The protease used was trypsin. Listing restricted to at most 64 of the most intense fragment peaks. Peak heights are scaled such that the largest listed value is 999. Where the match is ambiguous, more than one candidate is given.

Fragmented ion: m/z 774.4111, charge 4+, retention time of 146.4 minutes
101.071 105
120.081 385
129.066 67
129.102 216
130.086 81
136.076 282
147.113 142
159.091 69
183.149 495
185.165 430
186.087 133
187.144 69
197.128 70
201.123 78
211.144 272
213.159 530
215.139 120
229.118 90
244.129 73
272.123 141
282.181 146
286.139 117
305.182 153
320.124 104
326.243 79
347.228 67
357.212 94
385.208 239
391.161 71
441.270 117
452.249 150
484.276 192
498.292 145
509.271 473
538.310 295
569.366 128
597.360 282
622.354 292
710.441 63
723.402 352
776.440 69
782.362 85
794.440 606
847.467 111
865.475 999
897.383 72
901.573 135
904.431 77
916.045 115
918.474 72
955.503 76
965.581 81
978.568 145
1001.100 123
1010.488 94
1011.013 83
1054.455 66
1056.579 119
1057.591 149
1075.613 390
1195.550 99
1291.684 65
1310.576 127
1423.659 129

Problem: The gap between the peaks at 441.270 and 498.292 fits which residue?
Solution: The step is 57.022; glycine (G) has residue mass 57.021 and matches it.

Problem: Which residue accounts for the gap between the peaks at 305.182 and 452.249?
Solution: The residue mass of phenylalanine (F) is 147.068, which matches the gap of 147.067.

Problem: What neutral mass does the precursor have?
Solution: A neutral mass of 3093.615 Da follows from (m/z − 1.00728) × 4.

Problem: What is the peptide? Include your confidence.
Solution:
  VLLDGVIDGQLDGAHM(ox)LAGQPLAATIGFGTK (very high)

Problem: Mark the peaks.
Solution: 147.113 y1, 305.182 y3, 452.249 y4, 509.271 y5, 622.354 y6, 723.402 y7, 794.440 y8, 865.475 y9, 978.568 y10, 1075.613 y11, 538.310 y11(2+), 213.159 b2, 326.243 b3, 441.270 b4, 498.292 b5, 597.360 b6, 710.441 b7, 129.102 y1-18, 130.086 y1-17, 847.467 y9-18, 185.165 a2, 569.366 a6, 129.066 internal GA, 183.149 internal PL-28, 186.087 internal GQ, 187.144 internal TI-28, 197.128 internal TI-18, 201.123 internal LD-28, 211.144 internal PL, 215.139 internal TI, 229.118 internal LD, 244.129 internal AAT, 272.123 internal DGV, 282.181 internal PLA, 286.139 internal LDG, 357.212 internal LAAT, 385.208 internal LDGV, 101.071 imm(Q), 120.081 imm(F)

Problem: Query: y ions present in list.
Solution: y1, y3, y4, y5, y6, y7, y8, y9, y10 and y11.

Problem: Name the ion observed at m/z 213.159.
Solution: It is b2 at m/z 213.159: the first 2 residues (VL), charge 1+.

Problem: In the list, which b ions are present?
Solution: b2, b3, b4, b5, b6 and b7.